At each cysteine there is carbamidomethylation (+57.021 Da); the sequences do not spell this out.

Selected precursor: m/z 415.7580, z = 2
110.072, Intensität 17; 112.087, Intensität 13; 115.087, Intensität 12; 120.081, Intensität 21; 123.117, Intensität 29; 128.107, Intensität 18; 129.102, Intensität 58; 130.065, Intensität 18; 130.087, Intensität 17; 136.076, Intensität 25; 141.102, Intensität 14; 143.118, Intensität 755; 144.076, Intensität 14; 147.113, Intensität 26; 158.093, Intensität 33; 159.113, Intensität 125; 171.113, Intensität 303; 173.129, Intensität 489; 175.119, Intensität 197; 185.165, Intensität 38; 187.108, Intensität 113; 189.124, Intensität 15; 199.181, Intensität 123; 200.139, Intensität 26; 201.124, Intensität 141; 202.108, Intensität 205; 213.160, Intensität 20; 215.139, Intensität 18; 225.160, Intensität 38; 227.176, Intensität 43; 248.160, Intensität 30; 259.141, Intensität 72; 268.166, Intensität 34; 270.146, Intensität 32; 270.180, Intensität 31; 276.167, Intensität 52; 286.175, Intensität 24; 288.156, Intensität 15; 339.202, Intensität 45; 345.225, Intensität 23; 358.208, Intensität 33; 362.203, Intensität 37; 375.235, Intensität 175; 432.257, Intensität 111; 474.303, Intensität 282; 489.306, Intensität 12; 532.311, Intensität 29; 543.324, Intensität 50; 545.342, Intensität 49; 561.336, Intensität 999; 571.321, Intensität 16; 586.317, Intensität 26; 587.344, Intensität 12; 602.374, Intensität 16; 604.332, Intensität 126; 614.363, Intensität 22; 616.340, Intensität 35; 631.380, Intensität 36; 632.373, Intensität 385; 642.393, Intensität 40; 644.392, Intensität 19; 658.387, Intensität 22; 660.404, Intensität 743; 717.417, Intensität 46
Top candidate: GIVSVVTR
Confidence: 0.99
Modifications: none
Mass error: -0.8 ppm
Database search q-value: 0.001
Protein: Translocon-associated protein subunit beta (Tb06.26G9.690, Q587B6)
Protein positions: 146-153
Neutral mass: 829.501 Da
Order taken from the database: G1-I2
Peak assignments: {"112.087": "imm. R-17", "143.118": "a2", "158.093": "y1-17", "159.113": "int. VS-28", "171.113": "b2", "173.129": "int. VT-28", "175.119": "y1", "185.165": "int. IV-28", "187.108": "int. VS", "201.124": "int. VT", "213.160": "int. IV", "259.141": "y2-17", "268.166": "int. VSV-18", "270.180": "b3", "276.167": "y2", "286.175": "int. VSV", "339.202": "b4-18", "358.208": "y3-17", "375.235": "y3", "474.303": "y4", "543.324": "y5-18", "561.336": "y5", "642.393": "y6-18", "660.404": "y6"}

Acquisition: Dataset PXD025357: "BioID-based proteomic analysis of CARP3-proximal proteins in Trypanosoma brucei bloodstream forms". Sample source (organism): Trypanosoma brucei. Recorded for this sample: material: cells; time: bloodstream form. The peptides come from proteins digested with trypsin. Mass spectrometer: Q Exactive. Charge deconvolution was applied to those fragments whose charge was readable.